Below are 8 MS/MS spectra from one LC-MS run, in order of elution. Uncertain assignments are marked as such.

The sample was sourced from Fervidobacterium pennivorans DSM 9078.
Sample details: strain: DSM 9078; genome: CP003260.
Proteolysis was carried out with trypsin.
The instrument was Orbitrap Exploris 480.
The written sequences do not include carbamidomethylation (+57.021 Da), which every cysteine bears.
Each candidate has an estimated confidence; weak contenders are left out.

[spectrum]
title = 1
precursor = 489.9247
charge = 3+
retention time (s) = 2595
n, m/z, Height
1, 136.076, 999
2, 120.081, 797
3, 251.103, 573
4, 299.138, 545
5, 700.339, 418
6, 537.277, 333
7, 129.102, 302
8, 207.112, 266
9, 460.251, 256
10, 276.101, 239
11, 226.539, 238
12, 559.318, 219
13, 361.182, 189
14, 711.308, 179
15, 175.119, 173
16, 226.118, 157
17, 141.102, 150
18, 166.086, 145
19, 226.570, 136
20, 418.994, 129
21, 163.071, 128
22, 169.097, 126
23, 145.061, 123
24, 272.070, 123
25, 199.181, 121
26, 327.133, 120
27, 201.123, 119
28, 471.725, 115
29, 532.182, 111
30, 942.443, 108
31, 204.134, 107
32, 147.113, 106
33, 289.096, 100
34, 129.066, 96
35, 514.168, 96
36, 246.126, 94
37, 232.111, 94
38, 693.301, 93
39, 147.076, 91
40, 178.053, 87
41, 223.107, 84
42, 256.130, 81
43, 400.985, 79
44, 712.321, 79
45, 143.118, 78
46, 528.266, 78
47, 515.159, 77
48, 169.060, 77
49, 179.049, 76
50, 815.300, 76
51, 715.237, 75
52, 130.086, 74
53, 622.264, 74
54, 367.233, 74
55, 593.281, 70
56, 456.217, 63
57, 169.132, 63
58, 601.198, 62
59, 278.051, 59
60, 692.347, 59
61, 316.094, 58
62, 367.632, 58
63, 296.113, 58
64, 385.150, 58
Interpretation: EGLIISYVHHN[Deamidated]GK [0.85] / none of these [0.15]
Protein's organism: Fervidobacterium pennivorans
Peak assignments:
y1-H2O	129.102
y1-NH3	130.086
imm. Y	136.076
y1	147.113
b2-H2O	169.060
y2	204.134
y4	456.217
y8++	471.725
y9++	528.266
y5	593.281
y6	692.347
y8	942.443

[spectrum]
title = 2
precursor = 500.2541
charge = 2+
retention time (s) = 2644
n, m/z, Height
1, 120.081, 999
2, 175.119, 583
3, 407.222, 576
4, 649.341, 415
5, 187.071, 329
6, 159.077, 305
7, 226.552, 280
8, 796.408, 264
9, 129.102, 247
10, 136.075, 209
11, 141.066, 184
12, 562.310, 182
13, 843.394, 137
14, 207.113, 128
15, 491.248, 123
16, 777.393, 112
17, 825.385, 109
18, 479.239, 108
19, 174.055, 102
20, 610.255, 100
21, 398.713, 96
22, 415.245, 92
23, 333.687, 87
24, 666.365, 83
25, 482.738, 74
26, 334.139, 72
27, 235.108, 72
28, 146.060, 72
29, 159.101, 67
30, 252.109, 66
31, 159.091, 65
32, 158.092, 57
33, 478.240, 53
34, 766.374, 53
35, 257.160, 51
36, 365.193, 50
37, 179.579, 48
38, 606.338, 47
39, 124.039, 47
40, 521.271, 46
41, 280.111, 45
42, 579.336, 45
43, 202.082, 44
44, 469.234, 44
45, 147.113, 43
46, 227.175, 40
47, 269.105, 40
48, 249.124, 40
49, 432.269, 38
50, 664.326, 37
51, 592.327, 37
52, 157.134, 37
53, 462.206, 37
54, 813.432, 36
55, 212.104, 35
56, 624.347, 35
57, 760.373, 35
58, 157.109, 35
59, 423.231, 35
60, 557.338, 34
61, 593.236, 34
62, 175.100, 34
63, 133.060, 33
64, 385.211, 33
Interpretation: GEFSFTRR [0.98]
Protein's organism: Fervidobacterium pennivorans
Specificity: one end was not made by the enzyme
Peak assignments:
imm. F	120.081
y1-H2O	157.109
y1-NH3	158.092
a2	159.077
y1	175.119
b2	187.071
int. FS-CO	207.113
int. FS	235.108
int. FT	249.124
y5++	333.687
b3	334.139
y6-NH3++	398.713
y6++	407.222
y3-NH3	415.245
y3	432.269
p-H2O++	491.248
y4-NH3	562.310
y4	579.336
y5-NH3	649.341
y5	666.365
y6-NH3	796.408
y6	813.432
b7	825.385

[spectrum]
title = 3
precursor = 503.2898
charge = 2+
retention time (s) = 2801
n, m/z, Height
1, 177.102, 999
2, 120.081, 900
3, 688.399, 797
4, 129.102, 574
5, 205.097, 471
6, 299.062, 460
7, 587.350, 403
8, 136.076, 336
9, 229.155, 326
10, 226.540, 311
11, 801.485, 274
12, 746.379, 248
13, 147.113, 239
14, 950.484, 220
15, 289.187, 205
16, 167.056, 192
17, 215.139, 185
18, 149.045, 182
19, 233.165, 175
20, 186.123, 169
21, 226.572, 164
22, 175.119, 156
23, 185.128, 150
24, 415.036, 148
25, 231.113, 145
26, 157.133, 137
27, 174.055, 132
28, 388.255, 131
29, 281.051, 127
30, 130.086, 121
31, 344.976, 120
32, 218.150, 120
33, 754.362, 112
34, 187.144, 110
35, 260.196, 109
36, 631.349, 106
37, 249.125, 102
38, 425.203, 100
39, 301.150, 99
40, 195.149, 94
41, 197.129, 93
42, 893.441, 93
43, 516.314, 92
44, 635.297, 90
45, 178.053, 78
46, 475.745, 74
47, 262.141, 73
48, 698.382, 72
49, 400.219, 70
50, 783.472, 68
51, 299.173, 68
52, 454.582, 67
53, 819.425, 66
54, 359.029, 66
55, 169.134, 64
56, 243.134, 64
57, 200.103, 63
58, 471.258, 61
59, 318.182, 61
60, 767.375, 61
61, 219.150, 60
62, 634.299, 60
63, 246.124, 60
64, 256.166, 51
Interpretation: GFLTAQVAAK [0.99]
Protein's organism: Fervidobacterium pennivorans
Specificity: one end was not made by the enzyme
Peak assignments:
imm. F	120.081
y1-H2O	129.102
y1-NH3	130.086
y1	147.113
a2	177.102
int. LT-CO	187.144
int. LT-H2O	197.129
int. AQ	200.103
b2	205.097
int. LT	215.139
y2	218.150
y3	289.187
int. AQV	299.173
int. TAQ	301.150
b3	318.182
y4	388.255
int. TAQV	400.219
y5	516.314
y6	587.350
y7	688.399
y8-H2O	783.472
y8	801.485

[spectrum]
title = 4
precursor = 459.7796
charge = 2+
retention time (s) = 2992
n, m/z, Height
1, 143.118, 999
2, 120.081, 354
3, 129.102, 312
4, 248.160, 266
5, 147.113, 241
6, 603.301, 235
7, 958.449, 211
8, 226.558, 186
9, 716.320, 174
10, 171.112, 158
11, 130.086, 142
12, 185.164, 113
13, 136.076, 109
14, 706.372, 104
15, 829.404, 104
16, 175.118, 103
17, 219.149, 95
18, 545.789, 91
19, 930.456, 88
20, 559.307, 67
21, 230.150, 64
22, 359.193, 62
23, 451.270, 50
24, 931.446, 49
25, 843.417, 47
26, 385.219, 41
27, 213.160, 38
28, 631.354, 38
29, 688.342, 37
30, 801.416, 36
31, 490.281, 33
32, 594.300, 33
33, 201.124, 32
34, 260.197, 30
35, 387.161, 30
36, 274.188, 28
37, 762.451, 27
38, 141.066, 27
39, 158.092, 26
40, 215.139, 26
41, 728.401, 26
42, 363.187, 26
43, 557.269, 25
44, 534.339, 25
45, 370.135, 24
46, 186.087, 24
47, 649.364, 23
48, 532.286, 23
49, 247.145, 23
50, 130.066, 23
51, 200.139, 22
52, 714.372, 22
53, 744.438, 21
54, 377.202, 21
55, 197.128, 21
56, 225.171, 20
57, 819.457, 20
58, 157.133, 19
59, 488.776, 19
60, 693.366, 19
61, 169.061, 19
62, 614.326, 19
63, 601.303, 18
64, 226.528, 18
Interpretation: RLDFVLR [0.85] / none of these [0.15]
Protein's organism: Fervidobacterium pennivorans
Specificity: one end was not made by the enzyme
Peak assignments:
imm. F	120.081
y1-NH3	158.092
y1	175.118
b3	385.219
p-NH3++	451.270
b4	532.286
y4	534.339
b5-NH3	614.326
b5	631.354
y5	649.364
b6	744.438
y6	762.451

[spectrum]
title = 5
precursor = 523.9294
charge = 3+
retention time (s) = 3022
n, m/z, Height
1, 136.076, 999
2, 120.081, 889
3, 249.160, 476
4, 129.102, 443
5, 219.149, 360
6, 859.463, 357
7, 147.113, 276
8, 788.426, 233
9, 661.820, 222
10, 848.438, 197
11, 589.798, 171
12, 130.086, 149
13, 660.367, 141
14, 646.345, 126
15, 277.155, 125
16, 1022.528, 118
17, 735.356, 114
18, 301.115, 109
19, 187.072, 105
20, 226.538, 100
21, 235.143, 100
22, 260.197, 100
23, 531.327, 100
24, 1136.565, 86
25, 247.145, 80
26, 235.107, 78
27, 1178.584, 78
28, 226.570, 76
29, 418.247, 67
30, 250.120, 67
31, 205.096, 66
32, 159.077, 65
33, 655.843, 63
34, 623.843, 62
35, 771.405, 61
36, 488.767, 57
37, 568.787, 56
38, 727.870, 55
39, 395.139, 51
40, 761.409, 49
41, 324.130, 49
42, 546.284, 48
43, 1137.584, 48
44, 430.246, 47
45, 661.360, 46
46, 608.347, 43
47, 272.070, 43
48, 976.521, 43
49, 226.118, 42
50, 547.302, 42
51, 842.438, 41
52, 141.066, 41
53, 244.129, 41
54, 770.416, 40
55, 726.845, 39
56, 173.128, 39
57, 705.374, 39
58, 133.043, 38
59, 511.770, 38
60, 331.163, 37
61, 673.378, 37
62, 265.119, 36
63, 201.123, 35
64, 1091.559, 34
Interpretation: VFGENYAQELRDK isolated at M+1 [0.99]
Protein's organism: Fervidobacterium pennivorans
Peak assignments:
imm. F	120.081
y1-H2O	129.102
y1-NH3	130.086
imm. Y	136.076
y1	147.113
int. GE-CO	159.077
int. GE	187.072
int. FG	205.096
a2	219.149
int. YA	235.107
y2-H2O	244.129
b2	247.145
int. GEN	301.115
y3	418.247
y8++	511.770
y4	531.327
y9++	568.787
y5	660.367
y11++	661.820
y12-NH3++	726.845
y12++	735.356
y6-H2O	770.416
y6-NH3	771.405
y6	788.426
y7-NH3	842.438
y7	859.463
y8	1022.528
y9	1136.565

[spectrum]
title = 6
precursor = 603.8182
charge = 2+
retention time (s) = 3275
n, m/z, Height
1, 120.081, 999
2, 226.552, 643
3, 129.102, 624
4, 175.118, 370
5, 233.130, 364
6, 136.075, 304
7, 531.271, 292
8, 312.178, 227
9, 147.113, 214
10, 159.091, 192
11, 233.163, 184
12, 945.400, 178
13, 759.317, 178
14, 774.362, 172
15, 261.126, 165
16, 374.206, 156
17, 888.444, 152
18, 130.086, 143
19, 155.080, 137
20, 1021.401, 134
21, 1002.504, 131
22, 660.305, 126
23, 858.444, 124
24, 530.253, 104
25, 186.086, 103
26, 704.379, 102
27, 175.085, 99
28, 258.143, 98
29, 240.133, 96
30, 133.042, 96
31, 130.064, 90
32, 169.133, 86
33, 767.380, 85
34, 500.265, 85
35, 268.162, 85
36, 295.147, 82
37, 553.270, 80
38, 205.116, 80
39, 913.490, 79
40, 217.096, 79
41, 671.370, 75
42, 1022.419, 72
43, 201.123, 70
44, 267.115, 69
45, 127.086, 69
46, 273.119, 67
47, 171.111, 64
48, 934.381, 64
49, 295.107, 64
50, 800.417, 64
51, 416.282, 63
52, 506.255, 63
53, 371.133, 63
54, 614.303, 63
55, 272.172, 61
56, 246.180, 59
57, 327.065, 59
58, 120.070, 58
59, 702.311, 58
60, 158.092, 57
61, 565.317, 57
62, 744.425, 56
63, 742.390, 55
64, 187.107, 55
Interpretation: M[Oxidation]LIEKIEEVS [0.60] / none of these [0.40]
Peak assignments:
y2-H2O	187.107
y2	205.116
a2	233.130
b2	261.126
b3	374.206
y6	704.379
b6	744.425
b8	1002.504

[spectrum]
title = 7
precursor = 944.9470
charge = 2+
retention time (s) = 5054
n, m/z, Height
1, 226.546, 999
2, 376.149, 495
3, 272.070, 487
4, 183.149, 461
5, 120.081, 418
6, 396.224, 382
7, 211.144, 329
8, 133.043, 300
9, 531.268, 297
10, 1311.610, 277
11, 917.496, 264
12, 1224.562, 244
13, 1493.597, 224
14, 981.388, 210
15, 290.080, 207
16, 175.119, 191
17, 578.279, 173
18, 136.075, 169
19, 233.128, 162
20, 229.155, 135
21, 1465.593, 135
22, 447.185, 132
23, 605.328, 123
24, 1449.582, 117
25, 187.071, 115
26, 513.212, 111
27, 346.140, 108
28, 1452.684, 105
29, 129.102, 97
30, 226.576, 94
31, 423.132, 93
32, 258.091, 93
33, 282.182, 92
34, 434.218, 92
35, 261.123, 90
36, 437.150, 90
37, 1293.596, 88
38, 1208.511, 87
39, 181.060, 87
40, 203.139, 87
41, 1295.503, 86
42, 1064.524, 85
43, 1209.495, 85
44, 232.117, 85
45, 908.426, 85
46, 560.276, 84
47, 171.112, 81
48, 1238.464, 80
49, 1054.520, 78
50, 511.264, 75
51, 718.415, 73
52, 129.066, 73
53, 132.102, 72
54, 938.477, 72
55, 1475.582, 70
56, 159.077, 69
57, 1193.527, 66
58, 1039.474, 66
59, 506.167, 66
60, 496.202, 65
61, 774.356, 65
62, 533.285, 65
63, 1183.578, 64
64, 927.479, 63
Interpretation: KYAEILGYDEEPYDAL [0.85] / none of these [0.15]
Protein's organism: Fervidobacterium pennivorans
Specificity: one end was not made by the enzyme
Peak assignments:
y1	132.102
imm. Y	136.075
y2	203.139
y5-H2O	560.276
y5	578.279
b5	605.328
b6	718.415
b11-H2O	1293.596
b11	1311.610

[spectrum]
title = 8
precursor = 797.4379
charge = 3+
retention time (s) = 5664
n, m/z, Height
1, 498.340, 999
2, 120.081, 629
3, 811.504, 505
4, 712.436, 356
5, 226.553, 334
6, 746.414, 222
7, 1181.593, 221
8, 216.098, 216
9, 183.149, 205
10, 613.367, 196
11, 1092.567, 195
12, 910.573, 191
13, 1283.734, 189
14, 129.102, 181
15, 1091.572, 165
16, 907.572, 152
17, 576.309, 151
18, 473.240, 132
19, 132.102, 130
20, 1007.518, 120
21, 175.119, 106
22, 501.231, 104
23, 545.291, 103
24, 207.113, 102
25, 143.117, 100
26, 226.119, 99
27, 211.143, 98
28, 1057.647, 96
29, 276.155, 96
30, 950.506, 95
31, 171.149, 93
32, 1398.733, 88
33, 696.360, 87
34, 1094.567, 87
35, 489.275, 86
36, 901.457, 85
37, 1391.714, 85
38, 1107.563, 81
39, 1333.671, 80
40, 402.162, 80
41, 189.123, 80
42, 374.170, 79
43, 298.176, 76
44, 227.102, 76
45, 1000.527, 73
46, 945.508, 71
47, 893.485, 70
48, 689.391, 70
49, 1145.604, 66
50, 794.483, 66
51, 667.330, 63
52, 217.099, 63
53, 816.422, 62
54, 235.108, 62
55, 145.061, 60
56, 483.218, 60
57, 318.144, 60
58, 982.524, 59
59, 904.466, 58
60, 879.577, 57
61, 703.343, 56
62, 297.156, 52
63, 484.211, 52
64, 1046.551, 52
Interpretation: FSTNLSTLKDPQ[Deamidated]FVVVDPLLR [0.85] / none of these [0.15]
Protein's organism: Fervidobacterium pennivorans
Peak assignments:
imm. F	120.081
y1	175.119
int. PL-CO	183.149
a2	207.113
int. PL	211.143
int. TN	216.098
b2-H2O	217.099
int. PQ[Deamidated]	227.102
b2	235.108
b3-H2O	318.144
int. PQ[Deamidated]F	374.170
int. PQ[Deamidated]FV	473.240
y4	498.340
y5	613.367
b12++	667.330
y6	712.436
y7-NH3	794.483
y7	811.504
y8	910.573
y9	1057.647
b10	1107.563
y11	1283.734
b12	1333.671